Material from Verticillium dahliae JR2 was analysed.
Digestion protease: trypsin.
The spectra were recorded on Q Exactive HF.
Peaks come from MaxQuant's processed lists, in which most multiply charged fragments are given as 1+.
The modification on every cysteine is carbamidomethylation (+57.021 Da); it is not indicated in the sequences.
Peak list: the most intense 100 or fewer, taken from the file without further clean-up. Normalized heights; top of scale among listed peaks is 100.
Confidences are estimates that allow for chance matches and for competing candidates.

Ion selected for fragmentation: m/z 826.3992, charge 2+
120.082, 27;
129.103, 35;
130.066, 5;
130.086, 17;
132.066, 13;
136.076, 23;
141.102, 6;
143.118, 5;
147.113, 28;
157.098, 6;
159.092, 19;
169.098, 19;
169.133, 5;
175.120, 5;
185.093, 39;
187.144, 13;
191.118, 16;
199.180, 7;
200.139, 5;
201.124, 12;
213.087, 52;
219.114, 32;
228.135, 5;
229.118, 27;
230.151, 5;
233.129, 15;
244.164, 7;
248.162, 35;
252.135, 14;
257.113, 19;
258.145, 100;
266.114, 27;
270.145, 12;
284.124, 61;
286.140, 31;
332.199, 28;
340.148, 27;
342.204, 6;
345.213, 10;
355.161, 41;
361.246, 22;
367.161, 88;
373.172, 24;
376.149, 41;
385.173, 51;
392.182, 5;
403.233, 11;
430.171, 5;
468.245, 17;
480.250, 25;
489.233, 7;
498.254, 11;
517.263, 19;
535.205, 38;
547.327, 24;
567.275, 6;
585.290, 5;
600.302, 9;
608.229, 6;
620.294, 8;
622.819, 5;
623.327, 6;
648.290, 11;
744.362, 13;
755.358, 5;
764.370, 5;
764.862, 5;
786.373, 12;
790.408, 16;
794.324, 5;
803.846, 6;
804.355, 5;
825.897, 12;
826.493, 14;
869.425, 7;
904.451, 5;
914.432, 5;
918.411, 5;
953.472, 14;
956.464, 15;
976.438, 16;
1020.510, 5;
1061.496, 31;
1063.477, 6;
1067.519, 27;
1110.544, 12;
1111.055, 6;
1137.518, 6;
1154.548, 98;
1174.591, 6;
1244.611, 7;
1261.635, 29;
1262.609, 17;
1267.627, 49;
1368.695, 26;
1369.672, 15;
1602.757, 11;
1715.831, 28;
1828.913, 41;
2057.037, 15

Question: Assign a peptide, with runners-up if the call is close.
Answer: DPATLSNYNEWITK 0.99

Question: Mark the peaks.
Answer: [(147.113, "y(1)"), (248.162, "y(2)"), (361.246, "y(3)"), (547.327, "y(4)"), (790.408, "y(6)"), (953.472, "y(7)"), (1067.519, "y(8)"), (1154.548, "y(9)"), (1267.627, "y(10)"), (1368.695, "y(11)"), (213.087, "b(2)"), (284.124, "b(3)"), (385.173, "b(4)"), (498.254, "b(5)"), (585.290, "b(6)"), (976.438, "b(9)"), (129.103, "y(1)-H2O"), (130.086, "y(1)-NH3"), (230.151, "y(2)-H2O"), (1137.518, "y(9)-NH3"), (266.114, "b(3)-H2O"), (367.161, "b(4)-H2O"), (480.250, "b(5)-H2O"), (567.275, "b(6)-H2O"), (185.093, "a(2)"), (141.102, "int. PA-CO"), (169.098, "int. PA"), (201.124, "int. LS"), (252.135, "int. PAT-H2O"), (270.145, "int. PAT"), (430.171, "int. NEW"), (136.076, "imm(Y)"), (159.092, "imm(W)")]

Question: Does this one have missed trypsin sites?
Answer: Zero missed sites.

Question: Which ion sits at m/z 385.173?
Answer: m/z 385.173 is identified as b(4), representing the first 4 residues (DPAT), charge 1+.

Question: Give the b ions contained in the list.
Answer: b2, b3, b4, b5, b6 and b9.